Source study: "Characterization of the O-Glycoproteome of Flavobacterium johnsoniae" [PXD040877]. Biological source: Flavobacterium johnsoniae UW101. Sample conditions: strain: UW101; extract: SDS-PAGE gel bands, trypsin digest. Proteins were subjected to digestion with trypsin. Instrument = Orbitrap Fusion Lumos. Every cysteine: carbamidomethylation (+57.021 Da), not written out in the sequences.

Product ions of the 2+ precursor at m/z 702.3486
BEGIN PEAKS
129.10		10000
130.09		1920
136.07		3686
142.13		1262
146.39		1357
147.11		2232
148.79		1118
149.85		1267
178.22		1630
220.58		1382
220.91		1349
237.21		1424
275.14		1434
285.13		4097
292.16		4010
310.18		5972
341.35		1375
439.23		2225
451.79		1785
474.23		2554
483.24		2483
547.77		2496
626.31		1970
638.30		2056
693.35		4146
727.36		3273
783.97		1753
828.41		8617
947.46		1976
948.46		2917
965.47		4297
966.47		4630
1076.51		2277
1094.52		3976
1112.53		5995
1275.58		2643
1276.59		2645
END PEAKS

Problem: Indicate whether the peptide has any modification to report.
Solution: None to report.

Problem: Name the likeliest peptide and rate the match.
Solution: KYFHTTSTQYK - high, 99%

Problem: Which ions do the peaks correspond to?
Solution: 129.10: y1-18, 130.09: y1-17, 136.07: immonium Y, 147.11: y1, 275.14: b2-17, 285.13: internal-FH, 292.16: b2, 310.18: y2, 439.23: b3, 474.23: y8-18(2+), 483.24: y8(2+), 547.77: b9(2+), 626.31: y5, 638.30: y10(2+), 693.35: precursor-18(2+), 727.36: y6, 828.41: y7, 947.46: y8-18, 948.46: b8-18, 965.47: y8, 966.47: b8, 1076.51: b9-18, 1094.52: b9, 1112.53: y9, 1275.58: y10, 1276.59: y10 13C

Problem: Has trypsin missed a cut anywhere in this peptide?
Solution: The number of missed sites is 1: after K1.

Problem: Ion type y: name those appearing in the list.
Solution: y1, y2, y5, y6, y7, y8, y9 and y10.